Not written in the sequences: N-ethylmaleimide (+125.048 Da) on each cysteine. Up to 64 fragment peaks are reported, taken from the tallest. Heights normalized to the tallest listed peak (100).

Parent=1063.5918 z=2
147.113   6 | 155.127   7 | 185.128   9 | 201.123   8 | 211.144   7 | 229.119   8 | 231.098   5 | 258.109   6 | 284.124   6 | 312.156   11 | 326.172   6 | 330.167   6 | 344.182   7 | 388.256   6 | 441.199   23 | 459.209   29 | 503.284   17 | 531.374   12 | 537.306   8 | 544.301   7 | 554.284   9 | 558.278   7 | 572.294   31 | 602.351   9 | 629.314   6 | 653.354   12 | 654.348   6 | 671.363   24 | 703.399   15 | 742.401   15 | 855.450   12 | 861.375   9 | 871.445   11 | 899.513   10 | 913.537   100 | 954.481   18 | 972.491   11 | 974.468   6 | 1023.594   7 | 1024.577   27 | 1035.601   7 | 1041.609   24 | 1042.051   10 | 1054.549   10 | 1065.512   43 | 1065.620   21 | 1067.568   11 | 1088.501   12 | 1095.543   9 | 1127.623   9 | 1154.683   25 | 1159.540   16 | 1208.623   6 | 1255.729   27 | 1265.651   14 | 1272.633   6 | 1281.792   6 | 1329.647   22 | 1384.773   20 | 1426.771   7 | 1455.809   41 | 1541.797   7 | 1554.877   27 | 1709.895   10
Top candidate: DLTEIVAETLQPLTVN(deam)QIK, probability 85%
Elemental formula: C94H160N22O33
Intensity explained: 64%
Bonds covered: 14 of 18
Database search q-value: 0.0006
Protein: serine--tRNA ligase (SerRS, Q9VQL1)
Position in protein: 88-106
Species: Drosophila melanogaster
Peaks accounted for: 147.113 y1+; 201.123 a2+; 211.144 int. PL; 229.119 b2+; 231.098 int. TE; 312.156 b3-H2O+; 326.172 int. LTE-H2O; 330.167 b3+; 344.182 int. LTE; 388.256 y3+; 441.199 b4-H2O+; 459.209 b4+; 503.284 y4+; 544.301 a5+; 554.284 b5-H2O+; 572.294 b5+; 602.351 y5+; 653.354 b6-H2O+; 654.348 int. PLTVN(deam)Q; 671.363 b6+; 703.399 y6+; 742.401 b7+; 871.445 b8+; 913.537 y8+; 954.481 b9-H2O+; 972.491 b9+; 1023.594 y9-H2O+; 1024.577 y9-NH3+; 1067.568 b10-H2O+; 1154.683 y10+; 1255.729 y11+; 1384.773 y12+; 1455.809 y13+; 1554.877 y14+

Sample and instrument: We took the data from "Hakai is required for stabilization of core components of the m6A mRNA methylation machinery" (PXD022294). Sample source (organism): Drosophila melanogaster. Proteins were subjected to digestion with trypsin. How were the spectra acquired? On Q Exactive Plus, using HCD.